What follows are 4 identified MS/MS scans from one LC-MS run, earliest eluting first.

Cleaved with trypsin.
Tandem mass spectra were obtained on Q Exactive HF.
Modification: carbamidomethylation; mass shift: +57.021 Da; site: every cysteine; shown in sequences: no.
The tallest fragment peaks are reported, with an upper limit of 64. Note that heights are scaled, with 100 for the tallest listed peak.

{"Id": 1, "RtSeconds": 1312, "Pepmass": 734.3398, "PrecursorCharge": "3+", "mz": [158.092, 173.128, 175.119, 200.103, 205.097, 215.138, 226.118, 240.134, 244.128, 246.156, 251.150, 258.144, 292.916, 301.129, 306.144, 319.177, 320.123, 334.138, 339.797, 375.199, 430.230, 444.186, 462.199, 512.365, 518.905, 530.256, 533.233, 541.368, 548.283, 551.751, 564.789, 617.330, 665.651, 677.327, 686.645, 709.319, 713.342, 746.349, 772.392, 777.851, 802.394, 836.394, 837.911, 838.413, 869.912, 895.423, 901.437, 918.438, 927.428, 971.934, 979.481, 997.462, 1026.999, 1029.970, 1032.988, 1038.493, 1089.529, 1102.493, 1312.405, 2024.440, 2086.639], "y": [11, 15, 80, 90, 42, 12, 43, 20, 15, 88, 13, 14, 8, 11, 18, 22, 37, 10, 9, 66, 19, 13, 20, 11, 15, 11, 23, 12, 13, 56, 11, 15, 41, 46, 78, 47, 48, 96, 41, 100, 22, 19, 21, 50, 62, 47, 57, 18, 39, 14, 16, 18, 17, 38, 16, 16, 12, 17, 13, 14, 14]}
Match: AAGFDAIHDTVHEM(+15.99)AKDEAR selected as M+1, almost certain
Share of listed intensity explained: 60%
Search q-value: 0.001
Residues whose order the peaks leave open: D9-V11, H12-E13, M14-D17
Ions assigned:
- 777.851: y13++
- 200.103: b3
- 246.156: y2
- 175.119: y1
- 686.645: y18+++
- 375.199: y3
- 869.912: y15++
- 901.437: y8-CH4SO
- 551.751: y9++
- 838.413: y15-CH4SO++ iso1
- 895.423: y16-CH4SO++
- 709.319: y12++
- 677.327: y12-CH4SO++
- 772.392: y7-CH4SO
- 927.428: y16++
- 320.123: internal GFD
- 533.233: b6
- 837.911: y15-CH4SO++
- 462.199: b5
- 836.394: y7
- 1102.493: y9
- 1038.493: y9-CH4SO
- 444.186: b5-H2O
- 158.092: y1-NH3
- 334.138: internal FDA

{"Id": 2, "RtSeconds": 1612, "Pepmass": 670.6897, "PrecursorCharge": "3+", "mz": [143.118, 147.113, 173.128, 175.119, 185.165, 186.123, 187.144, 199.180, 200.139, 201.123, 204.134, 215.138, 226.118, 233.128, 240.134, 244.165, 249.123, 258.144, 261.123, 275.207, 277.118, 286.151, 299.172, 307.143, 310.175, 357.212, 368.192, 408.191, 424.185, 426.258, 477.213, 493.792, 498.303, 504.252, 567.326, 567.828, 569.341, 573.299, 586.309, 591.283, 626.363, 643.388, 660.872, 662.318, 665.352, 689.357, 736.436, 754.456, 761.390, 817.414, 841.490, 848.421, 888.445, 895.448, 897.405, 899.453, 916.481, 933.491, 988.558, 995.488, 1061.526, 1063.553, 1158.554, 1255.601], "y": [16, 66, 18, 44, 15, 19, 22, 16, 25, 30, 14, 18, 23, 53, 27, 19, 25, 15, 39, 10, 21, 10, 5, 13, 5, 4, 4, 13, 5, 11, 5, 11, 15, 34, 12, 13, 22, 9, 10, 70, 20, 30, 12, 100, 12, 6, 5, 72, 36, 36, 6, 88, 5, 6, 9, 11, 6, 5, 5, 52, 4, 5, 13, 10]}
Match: ERVLAGKPYFSVASGGGTGR selected as M+1, almost certain
Share of listed intensity explained: 56%
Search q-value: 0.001
Residues whose order the peaks leave open: E1-R2, V3-L4, G15-G19
Ions assigned:
- 662.318: y8
- 848.421: y10
- 754.456: b7
- 591.283: y7
- 233.128: internal PY-CO
- 995.488: y11
- 175.119: y1
- 261.123: internal PY
- 761.390: y9
- 504.252: y6
- 240.134: internal SVA-H2O
- 569.341: b5
- 626.363: b6
- 186.123: internal GK
- 498.303: b4
- 258.144: internal SVA
- 408.191: internal PYF
- 1158.554: y12
- 426.258: b8++
- 1255.601: y13
- 286.151: b2
- 368.192: b3-NH3

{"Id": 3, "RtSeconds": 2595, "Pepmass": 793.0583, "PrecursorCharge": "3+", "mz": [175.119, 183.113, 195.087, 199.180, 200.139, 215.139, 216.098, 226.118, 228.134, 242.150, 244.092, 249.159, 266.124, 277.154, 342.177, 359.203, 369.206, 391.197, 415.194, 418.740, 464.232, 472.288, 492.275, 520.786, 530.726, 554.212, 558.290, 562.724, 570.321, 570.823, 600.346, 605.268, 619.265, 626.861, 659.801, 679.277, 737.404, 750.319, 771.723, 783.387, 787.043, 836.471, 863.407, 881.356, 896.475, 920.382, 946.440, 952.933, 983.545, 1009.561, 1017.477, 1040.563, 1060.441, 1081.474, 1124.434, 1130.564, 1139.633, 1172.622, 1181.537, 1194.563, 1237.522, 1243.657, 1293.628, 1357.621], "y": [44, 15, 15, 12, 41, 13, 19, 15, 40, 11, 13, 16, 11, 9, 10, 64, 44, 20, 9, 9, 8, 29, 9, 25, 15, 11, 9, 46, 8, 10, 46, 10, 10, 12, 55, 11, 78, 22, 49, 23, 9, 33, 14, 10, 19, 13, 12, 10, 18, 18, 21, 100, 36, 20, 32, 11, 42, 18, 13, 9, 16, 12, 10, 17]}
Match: GM(+15.99)GFRDSNQDLVGFVHQIPSR selected as M+1, almost certain
Share of listed intensity explained: 64%
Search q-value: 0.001
Residues whose order the peaks leave open: G1-N8, Q9-D10, P19-S20
Ions assigned:
- 1040.563: y9
- 737.404: y6
- 359.203: y3
- 659.801: b12-H2O++
- 562.724: b10++
- 600.346: y5
- 175.119: y1
- 369.206: y6++
- 1139.633: y10
- 228.134: y4-NH3++
- 1060.441: b10-CH4SO
- 836.471: y7
- 1124.434: b10
- 472.288: y4
- 520.786: y9++
- 216.098: internal QD-CO
- 983.545: y8
- 1237.522: b11
- 244.092: internal QD
- 626.861: y11++
- 242.150: internal QI
- 266.124: internal HQ
- 554.212: b10-NH3++
- 570.823: y10++ iso1
- 619.265: b11++
- 952.933: b17++
- 342.177: y3-NH3
- 881.356: b8
- 418.740: y7++
- 492.275: y8++
- 787.043: precursor-NH3+++
- 570.321: y10++

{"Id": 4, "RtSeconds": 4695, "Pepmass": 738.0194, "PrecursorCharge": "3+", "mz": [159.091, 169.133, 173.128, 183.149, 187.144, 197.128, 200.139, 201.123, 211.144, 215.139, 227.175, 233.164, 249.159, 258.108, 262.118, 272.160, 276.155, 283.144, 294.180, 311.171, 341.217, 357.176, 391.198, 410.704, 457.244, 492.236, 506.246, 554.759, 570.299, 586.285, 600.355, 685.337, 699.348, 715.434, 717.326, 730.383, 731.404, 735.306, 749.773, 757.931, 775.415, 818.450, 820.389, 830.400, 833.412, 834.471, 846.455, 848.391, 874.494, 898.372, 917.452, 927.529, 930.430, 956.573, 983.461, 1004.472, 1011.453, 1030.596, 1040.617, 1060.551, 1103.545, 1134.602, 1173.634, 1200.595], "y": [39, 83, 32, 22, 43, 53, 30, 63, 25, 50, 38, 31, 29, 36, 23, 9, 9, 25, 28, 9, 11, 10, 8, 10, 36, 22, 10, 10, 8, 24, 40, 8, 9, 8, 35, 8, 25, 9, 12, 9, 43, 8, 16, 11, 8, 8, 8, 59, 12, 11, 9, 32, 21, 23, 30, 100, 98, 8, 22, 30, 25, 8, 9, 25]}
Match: LGYHVDYYPVSSLMEYFK selected as M+1, almost certain
Share of listed intensity explained: 32%
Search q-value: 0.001
Residues whose order the peaks leave open: L1-V5, F17-K18
Ions assigned:
- 1004.472: y8
- 1011.453: b8
- 848.391: b7
- 457.244: y3
- 717.326: y5
- 983.461: a8
- 294.180: y2
- 1103.545: y9
- 1200.595: y10
- 586.285: y4
- 930.430: y15-H2O++
- 830.400: y6
- 554.759: b9++
- 685.337: b6
- 570.299: b5